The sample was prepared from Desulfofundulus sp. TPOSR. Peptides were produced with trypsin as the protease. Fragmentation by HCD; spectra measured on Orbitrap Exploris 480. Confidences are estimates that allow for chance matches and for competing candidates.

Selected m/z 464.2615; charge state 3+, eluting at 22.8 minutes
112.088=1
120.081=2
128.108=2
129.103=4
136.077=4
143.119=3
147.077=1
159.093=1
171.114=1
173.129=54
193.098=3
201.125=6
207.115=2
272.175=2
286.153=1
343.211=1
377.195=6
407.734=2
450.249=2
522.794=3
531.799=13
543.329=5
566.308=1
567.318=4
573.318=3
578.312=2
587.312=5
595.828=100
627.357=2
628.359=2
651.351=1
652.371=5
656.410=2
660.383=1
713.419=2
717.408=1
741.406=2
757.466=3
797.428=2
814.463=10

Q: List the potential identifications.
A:
1. SLGYRPGPIFRQ | confident, 99%

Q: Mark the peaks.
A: 147.077 y1+, 450.249 y3+, 660.383 y5+, 717.408 y6+, 814.463 y7+, 407.734 y7++, 567.318 y9++, 595.828 y10++, 652.371 y11++, 201.125 b2+, 286.153 y2-NH3+, 797.428 y7-NH3+, 587.312 y10-NH3++, 173.129 a2+, 143.119 internal-LG-CO, 171.114 internal-LG, 377.195 internal-GYR, 112.088 imm(R-NH3), 120.081 imm(F), 136.077 imm(Y)

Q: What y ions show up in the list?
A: y1, y3, y5, y6, y7, y9, y10 and y11.

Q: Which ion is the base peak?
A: The identity of the m/z 595.828 peak is y10++: the last 10 residues (GYRPGPIFRQ), charge 2+.